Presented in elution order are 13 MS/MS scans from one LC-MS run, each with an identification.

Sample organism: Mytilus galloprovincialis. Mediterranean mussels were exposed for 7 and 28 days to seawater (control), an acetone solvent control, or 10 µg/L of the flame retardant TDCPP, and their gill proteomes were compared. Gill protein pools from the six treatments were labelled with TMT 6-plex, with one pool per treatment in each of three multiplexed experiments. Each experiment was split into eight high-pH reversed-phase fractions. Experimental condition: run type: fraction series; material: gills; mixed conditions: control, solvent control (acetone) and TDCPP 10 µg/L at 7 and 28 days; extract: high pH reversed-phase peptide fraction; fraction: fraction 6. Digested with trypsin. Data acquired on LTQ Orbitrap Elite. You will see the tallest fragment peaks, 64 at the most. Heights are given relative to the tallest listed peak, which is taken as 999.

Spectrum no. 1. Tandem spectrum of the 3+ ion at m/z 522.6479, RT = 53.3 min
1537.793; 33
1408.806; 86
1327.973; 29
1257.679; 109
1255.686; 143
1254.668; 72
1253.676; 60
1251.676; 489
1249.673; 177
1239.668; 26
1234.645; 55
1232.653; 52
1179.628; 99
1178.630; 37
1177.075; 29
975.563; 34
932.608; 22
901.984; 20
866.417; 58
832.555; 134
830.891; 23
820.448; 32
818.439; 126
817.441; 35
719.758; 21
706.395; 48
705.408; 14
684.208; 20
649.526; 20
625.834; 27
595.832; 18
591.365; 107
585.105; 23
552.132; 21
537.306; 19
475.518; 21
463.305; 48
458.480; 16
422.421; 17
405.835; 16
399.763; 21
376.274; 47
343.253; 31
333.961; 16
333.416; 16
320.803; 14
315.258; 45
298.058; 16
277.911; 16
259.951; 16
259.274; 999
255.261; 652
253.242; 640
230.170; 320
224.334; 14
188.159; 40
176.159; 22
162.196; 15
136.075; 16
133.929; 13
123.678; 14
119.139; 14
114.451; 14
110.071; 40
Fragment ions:
y1 +K(tmt)	376.274
y2 +S	463.305
y3 +Q	591.365
y4 +D	706.395
y5 +C(cam)	866.417
b1 +(tmt)-L	343.253
b4 +K(tmt)C(cam)D	975.563
b6++ +QS	595.832
a1	315.258
a3	832.555
whole tag	230.170
Ranked matches:
- (tmt)-LK(tmt)C(cam)DQSK(tmt) | 0.90

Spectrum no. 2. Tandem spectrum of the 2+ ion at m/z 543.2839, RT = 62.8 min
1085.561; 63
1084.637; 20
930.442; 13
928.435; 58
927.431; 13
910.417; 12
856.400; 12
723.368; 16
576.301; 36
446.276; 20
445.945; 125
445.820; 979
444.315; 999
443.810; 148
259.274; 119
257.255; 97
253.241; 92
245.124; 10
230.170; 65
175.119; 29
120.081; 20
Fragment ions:
y1 +R	175.119
b3 +(tmt)-SQM	576.301
b4 +F	723.368
y2-NH3	245.124
precursor	1085.561
imm(F)	120.081
whole tag	230.170
Ranked matches:
- (tmt)-SQMFTSR | 0.90

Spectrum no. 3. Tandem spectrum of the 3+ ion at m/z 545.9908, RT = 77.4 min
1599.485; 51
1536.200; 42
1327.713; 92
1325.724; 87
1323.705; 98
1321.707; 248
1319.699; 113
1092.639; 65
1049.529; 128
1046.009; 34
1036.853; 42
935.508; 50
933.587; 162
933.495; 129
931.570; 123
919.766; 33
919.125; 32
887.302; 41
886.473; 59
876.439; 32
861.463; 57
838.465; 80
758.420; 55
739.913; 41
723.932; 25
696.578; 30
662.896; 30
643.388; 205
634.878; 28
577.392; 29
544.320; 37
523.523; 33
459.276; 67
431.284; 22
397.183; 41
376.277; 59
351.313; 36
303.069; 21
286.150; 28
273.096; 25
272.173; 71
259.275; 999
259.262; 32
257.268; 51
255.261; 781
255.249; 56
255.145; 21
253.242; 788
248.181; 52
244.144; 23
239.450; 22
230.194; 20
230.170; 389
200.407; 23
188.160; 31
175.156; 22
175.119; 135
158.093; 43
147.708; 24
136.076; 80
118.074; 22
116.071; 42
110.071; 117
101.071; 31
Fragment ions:
y1 +R	175.119
y4 +LQQ	544.320
y5 +V	643.388
y6 +D	758.420
y7 +Q	886.473
y8 +Y	1049.529
b5	1092.639
y1-NH3	158.093
y2-NH3	286.150
imm(Q)	101.071
imm(Y)	136.076
whole tag	230.170
Ranked matches:
- (tmt)-K(tmt)YQDVLQQR | 0.90

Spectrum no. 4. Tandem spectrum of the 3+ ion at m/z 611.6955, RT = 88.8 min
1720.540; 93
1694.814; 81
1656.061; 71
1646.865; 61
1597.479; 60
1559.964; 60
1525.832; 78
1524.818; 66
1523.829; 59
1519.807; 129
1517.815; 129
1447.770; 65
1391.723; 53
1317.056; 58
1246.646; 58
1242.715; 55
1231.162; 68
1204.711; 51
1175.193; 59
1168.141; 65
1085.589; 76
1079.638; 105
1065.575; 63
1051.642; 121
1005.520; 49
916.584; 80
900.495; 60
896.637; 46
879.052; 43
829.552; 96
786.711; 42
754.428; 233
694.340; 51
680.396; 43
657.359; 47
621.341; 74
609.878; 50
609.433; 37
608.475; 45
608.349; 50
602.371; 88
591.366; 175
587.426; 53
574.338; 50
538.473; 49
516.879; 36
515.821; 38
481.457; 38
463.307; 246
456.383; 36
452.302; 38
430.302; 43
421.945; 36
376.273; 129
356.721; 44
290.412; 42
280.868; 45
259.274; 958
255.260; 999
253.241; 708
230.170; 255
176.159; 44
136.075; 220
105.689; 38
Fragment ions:
y1 +K(tmt)	376.273
y2 +S	463.307
y3 +Q	591.366
y4 +Y	754.428
y8	1246.646
b1 +(tmt)-K(tmt)	587.426
b3 +LE	829.552
b4 +S	916.584
b5 +Y	1079.638
b6 +Y	1242.715
y3-NH3	574.338
imm(Y)	136.075
whole tag	230.170
Ranked matches:
- (tmt)-K(tmt)LESYYQSK(tmt) | 0.99

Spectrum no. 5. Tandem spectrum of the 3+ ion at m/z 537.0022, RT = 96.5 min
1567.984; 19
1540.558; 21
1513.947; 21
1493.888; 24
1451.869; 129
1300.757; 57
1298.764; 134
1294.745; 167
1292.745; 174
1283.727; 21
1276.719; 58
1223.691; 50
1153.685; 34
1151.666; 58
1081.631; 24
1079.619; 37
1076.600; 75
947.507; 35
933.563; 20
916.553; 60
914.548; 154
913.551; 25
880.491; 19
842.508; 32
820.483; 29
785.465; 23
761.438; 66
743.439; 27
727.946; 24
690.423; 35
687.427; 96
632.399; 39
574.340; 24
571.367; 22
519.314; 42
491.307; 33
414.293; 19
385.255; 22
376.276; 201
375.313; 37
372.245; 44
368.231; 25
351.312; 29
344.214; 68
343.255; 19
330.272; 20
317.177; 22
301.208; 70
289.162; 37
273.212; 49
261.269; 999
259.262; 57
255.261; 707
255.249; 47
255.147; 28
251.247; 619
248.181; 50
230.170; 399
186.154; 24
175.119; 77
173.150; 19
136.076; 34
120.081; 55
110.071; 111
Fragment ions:
y1 +K(tmt)	376.276
y2 +D	491.307
b1 +(tmt)-A	301.208
b2 +A	372.245
b3 +F	519.314
b4 +L	632.399
b5 +E	761.438
b5-H2O	743.439
a1	273.212
imm(F)	120.081
whole tag	230.170
Ranked matches:
- (tmt)-AAFLEK(tmt)DK(tmt) | 0.90

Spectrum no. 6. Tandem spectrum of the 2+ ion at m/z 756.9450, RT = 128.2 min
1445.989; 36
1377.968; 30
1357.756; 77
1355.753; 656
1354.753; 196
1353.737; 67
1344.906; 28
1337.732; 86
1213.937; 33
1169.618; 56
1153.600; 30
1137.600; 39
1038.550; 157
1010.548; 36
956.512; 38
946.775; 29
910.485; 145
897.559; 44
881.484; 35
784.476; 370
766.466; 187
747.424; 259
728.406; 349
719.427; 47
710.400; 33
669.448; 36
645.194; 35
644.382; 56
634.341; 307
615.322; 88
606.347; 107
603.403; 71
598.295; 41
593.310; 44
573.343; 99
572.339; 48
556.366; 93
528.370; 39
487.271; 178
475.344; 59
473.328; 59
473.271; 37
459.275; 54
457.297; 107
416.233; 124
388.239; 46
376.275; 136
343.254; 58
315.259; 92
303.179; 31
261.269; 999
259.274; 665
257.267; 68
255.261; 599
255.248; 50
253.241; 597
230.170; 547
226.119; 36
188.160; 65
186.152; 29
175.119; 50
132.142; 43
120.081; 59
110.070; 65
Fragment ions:
y1 +K(tmt)	376.275
y2 +V	475.344
y3 +Q	603.403
y4 +Y	766.466
b2 +(tmt)-GE	416.233
b3 +A	487.271
b4 +F	634.341
b5 +I	747.424
b6 +Y	910.485
b7 +Q	1038.550
a2	388.239
a3	459.275
a4	606.347
a5	719.427
a7	1010.548
imm(F)	120.081
whole tag	230.170
Ranked matches:
- (tmt)-GEAFIYQVK(tmt) | 0.99

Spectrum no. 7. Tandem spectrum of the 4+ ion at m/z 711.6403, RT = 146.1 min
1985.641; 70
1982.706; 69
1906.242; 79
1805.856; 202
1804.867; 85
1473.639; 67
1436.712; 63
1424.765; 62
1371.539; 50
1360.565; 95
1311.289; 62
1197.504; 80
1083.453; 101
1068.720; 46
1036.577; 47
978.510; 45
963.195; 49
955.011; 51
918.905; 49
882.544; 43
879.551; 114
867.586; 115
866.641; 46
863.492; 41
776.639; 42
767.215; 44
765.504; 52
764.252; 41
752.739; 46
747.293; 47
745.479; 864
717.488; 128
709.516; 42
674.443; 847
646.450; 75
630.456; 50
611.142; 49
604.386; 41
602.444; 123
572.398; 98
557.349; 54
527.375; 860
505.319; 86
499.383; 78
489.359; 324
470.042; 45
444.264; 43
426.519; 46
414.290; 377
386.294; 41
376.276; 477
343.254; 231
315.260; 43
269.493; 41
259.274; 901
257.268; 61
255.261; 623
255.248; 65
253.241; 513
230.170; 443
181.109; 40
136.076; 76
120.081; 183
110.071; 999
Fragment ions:
y1 +K(tmt)	376.276
y2 +I	489.359
y3 +I	602.444
y4 +Y	765.504
y5 +N	879.551
b1 +(tmt)-I	343.254
b2 +A	414.290
b3 +I	527.375
b4 +F	674.443
b5 +A	745.479
b6 +H	882.544
b8-H2O	1036.577
a1	315.260
a2	386.294
a3	499.383
a4	646.450
a5	717.488
imm(H)	110.071
imm(F)	120.081
imm(Y)	136.076
whole tag	230.170
Ranked matches:
- (tmt)-IAIFAHGDYC(cam)DK(tmt)DNYIIK(tmt) | 0.99

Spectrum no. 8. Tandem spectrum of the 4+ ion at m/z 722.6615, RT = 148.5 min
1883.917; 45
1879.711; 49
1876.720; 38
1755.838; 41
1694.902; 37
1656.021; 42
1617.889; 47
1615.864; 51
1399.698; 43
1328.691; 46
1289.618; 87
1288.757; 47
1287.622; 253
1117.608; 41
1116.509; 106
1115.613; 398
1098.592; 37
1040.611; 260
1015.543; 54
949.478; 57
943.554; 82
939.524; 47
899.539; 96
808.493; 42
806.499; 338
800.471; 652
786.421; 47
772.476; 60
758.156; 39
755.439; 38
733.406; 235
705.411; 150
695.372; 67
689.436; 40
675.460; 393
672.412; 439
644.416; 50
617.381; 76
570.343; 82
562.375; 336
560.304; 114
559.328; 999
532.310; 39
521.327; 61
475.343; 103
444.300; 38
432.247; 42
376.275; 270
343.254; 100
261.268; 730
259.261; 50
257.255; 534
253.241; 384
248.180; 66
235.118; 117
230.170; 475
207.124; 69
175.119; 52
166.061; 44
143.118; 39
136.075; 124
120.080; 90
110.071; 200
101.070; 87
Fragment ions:
y1 +K(tmt)	376.275
y2 +V	475.343
y3 +S	562.375
y4 +L	675.460
y5 +M	806.499
y6 +H	943.554
y7 +P	1040.611
b1 +(tmt)-L	343.254
b2 +T	444.300
b3 +D	559.328
b4 +I	672.412
b5 +Q	800.471
b6 +V	899.539
b8 +TD	1115.613
b8-NH3	1098.592
a4	644.416
a5	772.476
internal-PH-CO	207.124
internal-PH	235.118
internal-K(tmt)Y	521.327
internal-PDK(tmt)	570.343
internal-PDK(tmt)Y	733.406
internal-K(tmt)YPH	755.439
imm(Q)	101.070
imm(H)	110.071
imm(Y)	136.075
whole tag	230.170
Ranked matches:
- (tmt)-LTDIQVTDPDK(tmt)YPHMLSVK(tmt) | 0.99

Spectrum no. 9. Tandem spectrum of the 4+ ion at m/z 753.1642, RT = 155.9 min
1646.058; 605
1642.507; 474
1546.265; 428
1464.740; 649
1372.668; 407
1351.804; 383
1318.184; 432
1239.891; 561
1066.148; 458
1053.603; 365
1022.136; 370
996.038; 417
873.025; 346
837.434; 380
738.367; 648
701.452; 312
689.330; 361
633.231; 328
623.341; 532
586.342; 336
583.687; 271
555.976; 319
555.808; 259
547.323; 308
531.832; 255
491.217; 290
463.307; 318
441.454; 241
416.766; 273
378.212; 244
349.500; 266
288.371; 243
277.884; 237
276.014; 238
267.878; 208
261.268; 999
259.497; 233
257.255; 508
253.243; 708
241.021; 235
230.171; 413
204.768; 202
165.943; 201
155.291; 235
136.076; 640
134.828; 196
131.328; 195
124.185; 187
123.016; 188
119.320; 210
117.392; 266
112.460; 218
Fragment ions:
y2 +SK(tmt)	463.307
y3 +C(cam)	623.341
y4 +D	738.367
y5 +V	837.434
b3 +(tmt)-LNE	586.342
imm(Y)	136.076
whole tag	230.171
Ranked matches:
- (tmt)-LNEMIGAK(tmt)PLAQGEYVVDC(cam)SK(tmt) | 0.90

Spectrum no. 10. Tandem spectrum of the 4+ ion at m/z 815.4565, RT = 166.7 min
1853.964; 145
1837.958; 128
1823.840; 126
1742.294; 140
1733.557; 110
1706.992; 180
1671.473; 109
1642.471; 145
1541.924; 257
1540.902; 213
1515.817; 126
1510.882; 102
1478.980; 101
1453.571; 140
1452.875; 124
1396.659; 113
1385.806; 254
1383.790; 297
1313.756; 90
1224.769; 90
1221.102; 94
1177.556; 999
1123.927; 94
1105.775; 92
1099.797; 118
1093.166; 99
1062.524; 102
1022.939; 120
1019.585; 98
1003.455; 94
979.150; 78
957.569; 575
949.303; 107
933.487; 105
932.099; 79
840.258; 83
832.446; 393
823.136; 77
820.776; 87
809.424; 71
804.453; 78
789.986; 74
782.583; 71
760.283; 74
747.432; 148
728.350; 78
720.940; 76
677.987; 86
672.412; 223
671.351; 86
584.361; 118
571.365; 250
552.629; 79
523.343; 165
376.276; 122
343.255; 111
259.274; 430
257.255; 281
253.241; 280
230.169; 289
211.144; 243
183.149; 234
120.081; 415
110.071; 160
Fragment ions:
y1 +K(tmt)	376.276
y2 +F	523.343
y4 +SH	747.432
y6 +PL	957.569
y9 +PEK(tmt)	1540.902
b1 +(tmt)-I	343.255
b3 +VE	571.365
b4 +T	672.412
b5 +C(cam)	832.446
b6 +T	933.487
b7 +E	1062.524
b8 +D	1177.556
internal-PEK(tmt)	584.361
imm(H)	110.071
imm(F)	120.081
whole tag	230.169
Ranked matches:
- (tmt)-IVETC(cam)TEDFAPLIPEK(tmt)PLSHFK(tmt) | 0.99

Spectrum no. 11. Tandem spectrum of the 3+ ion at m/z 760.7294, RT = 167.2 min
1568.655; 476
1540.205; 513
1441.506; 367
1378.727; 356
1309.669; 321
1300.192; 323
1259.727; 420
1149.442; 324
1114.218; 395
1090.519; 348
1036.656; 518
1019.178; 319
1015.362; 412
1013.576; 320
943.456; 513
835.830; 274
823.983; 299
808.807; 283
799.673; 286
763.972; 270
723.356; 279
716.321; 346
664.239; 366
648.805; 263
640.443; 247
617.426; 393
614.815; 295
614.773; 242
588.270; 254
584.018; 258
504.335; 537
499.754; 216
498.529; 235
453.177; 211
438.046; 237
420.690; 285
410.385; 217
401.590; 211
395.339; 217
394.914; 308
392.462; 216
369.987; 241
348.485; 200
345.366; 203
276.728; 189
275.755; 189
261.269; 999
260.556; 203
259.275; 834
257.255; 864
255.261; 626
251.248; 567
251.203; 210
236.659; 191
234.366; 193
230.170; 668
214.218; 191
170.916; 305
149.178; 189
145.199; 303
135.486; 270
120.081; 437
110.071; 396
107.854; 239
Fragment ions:
y3 +AGK(tmt)	504.335
y4 +L	617.426
b3 +(tmt)-YC(cam)Y	716.321
b6 +LGG	943.456
b7 +F	1090.519
imm(F)	120.081
whole tag	230.170
Ranked matches:
- (tmt)-YC(cam)YLGGFDGTSNVLAGK(tmt) | 0.90

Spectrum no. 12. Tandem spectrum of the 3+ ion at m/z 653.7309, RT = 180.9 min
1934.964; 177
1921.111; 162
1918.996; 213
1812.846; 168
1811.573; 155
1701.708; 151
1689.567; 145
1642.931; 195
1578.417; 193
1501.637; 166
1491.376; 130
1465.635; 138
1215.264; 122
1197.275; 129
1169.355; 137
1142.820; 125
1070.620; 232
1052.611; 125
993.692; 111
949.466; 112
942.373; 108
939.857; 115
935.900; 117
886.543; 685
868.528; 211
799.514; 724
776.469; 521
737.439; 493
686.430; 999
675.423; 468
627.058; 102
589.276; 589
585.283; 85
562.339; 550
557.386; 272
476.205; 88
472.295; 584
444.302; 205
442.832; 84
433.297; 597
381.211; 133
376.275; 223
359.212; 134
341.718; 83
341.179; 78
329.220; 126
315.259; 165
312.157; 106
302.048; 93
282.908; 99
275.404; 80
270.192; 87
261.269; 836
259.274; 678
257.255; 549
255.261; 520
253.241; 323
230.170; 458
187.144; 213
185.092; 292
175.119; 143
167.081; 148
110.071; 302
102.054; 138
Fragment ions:
y1 +K(tmt)	376.275
y2 +G	433.297
y3 +E	562.339
y4 +L	675.423
y5 +T	776.469
b2 +(tmt)-LT	444.302
b3 +L	557.386
b4 +E	686.430
b5 +L	799.514
b6 +S	886.543
b8 +PS	1070.620
b6-H2O	868.528
b8-H2O	1052.611
a1	315.259
imm(E)	102.054
whole tag	230.170
Ranked matches:
- (tmt)-LTLELSPSITLEGK(tmt) | 0.99

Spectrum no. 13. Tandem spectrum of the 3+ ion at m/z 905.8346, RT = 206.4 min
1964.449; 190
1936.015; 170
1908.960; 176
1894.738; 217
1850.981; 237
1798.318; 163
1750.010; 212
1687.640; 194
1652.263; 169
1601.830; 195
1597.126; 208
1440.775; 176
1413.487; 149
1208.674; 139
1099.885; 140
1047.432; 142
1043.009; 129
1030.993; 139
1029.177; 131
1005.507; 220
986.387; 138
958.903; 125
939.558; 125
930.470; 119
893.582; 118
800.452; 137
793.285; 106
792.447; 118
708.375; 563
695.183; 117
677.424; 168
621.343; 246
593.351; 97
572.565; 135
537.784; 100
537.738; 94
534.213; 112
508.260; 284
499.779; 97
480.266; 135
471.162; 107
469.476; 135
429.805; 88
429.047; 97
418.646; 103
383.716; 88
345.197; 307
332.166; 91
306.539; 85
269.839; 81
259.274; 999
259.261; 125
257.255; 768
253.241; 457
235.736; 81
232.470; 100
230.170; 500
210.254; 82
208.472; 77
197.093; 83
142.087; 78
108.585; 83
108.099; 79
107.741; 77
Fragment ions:
y4	677.424
y5 +D	792.447
b1 +(tmt)-D	345.197
b2 +Y	508.260
b3 +L	621.343
b4 +S	708.375
b7 +PEA	1005.507
a2	480.266
a3	593.351
whole tag	230.170
Ranked matches:
- (tmt)-DYLSPEALGDLYK(tmt)DMVAK(tmt) | 0.90